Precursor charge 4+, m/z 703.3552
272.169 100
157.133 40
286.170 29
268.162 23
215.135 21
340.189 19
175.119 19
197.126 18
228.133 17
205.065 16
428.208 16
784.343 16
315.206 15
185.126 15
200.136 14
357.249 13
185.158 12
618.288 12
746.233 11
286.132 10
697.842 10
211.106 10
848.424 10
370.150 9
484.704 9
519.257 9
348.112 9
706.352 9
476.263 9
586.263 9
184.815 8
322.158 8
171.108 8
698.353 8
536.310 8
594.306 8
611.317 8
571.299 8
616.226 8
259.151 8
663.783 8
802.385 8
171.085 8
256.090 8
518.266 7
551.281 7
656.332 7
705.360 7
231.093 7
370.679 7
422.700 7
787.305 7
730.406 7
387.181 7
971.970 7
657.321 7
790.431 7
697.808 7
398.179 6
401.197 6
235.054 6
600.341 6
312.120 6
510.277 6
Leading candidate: NLEAVETLGSTSTIC[+71.0371]SDKTGTLTQNR
P(correct): 90%
Other candidates: nothing close
Measured neutral mass: 2809.392 Da
Fragment ions:
272.169 100 "unknown"
157.133 40 "unknown"
286.170 29 "unknown"
268.162 23 "unknown"
215.135 21 "unknown"
340.189 19 "y9+++"
175.119 19 "y1"
197.126 18 "unknown"
228.133 17 "b2"
205.065 16 "unknown"
428.208 16 "b4"
784.343 16 "unknown"
315.206 15 "unknown"
185.126 15 "unknown"
200.136 14 "a2"
357.249 13 "unknown"
185.158 12 "unknown"
618.288 12 "unknown"
746.233 11 "unknown"
286.132 10 "unknown"
697.842 10 "y12++"
211.106 10 "b2-NH3"
848.424 10 "y15++"
370.150 9 "unknown"
484.704 9 "unknown"
519.257 9 "unknown"
348.112 9 "unknown"
706.352 9 "unknown"
476.263 9 "unknown"
586.263 9 "unknown"
184.815 8 "unknown"
322.158 8 "unknown"
171.108 8 "unknown"
698.353 8 "unknown"
536.310 8 "unknown"
594.306 8 "unknown"
611.317 8 "unknown"
571.299 8 "unknown"
616.226 8 "unknown"
259.151 8 "unknown"
663.783 8 "unknown"
802.385 8 "unknown"
171.085 8 "unknown"
256.090 8 "unknown"
518.266 7 "y4"
551.281 7 "unknown"
656.332 7 "b6"
705.360 7 "unknown"
231.093 7 "unknown"
370.679 7 "unknown"
422.700 7 "unknown"
787.305 7 "unknown"
730.406 7 "unknown"
387.181 7 "unknown"
971.970 7 "unknown"
657.321 7 "unknown"
790.431 7 "unknown"
697.808 7 "unknown"
398.179 6 "unknown"
401.197 6 "unknown"
235.054 6 "unknown"
600.341 6 "unknown"
312.120 6 "unknown"
510.277 6 "unknown"

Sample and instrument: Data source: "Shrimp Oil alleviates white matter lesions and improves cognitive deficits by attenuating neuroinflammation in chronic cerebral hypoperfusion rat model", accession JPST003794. Conditions of this sample: organism: Rattus norvegicus; material: brain; group: V. enzyme=trypsin.